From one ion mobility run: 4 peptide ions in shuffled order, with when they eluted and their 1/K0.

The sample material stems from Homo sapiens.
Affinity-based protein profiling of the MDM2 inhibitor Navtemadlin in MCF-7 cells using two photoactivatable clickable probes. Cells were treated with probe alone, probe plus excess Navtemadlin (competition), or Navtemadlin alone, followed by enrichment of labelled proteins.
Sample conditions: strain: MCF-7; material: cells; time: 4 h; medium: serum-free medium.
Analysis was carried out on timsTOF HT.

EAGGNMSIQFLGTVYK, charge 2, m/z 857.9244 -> 1/K0 1.066, RT 16.3 min
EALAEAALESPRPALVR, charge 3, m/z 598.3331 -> 1/K0 0.887, RT 11.9 min
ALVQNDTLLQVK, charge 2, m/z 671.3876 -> 1/K0 0.993, RT 11.9 min
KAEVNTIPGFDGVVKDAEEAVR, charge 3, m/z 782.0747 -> 1/K0 0.920, RT 16.0 min